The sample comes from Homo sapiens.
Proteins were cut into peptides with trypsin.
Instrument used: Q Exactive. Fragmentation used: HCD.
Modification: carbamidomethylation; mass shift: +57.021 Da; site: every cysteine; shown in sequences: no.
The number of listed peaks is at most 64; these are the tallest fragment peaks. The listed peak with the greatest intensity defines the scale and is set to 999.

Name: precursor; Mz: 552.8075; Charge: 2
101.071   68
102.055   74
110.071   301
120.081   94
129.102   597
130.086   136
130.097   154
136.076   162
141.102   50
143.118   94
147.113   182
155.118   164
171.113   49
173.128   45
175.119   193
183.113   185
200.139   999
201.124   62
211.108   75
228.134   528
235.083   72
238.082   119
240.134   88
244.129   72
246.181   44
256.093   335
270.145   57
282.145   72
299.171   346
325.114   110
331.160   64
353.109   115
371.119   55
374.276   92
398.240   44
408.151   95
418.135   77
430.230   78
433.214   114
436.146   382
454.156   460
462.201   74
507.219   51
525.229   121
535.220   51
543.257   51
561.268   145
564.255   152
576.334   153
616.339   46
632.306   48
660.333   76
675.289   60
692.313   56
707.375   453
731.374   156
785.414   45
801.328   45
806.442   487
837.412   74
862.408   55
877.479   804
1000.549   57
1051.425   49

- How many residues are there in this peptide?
  It contains 10 residues.

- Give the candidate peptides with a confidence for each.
  NLAVMSDKVK
Probability: 0.99

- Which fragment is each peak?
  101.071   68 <?>
102.055   74 <?>
110.071   301 <?>
120.081   94 <?>
129.102   597 <y1-H2O>
130.086   136 <y1-NH3>
130.097   154 <?>
136.076   162 <?>
141.102   50 <?>
143.118   94 <int AV-CO>
147.113   182 <y1>
155.118   164 <?>
171.113   49 <int AV>
173.128   45 <?>
175.119   193 <?>
183.113   185 <?>
200.139   999 <a2>
201.124   62 <?>
211.108   75 <b2-NH3>
228.134   528 <b2>
235.083   72 <?>
238.082   119 <?>
240.134   88 <?>
244.129   72 <int DK>
246.181   44 <y2>
256.093   335 <?>
270.145   57 <?>
282.145   72 <b3-NH3>
299.171   346 <b3>
325.114   110 <?>
331.160   64 <int SDK>
353.109   115 <?>
371.119   55 <?>
374.276   92 <y3>
398.240   44 <b4>
408.151   95 <?>
418.135   77 <?>
430.230   78 <int SDKV>
433.214   114 <?>
436.146   382 <?>
454.156   460 <?>
462.201   74 <int MSDK>
507.219   51 <?>
525.229   121 <?>
535.220   51 <?>
543.257   51 <?>
561.268   145 <?>
564.255   152 <?>
576.334   153 <y5>
616.339   46 <?>
632.306   48 <?>
660.333   76 <?>
675.289   60 <?>
692.313   56 <?>
707.375   453 <y6>
731.374   156 <?>
785.414   45 <?>
801.328   45 <?>
806.442   487 <y7>
837.412   74 <?>
862.408   55 <?>
877.479   804 <y8>
1000.549   57 <?>
1051.425   49 <?>

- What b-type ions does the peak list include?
  b2, b3 and b4.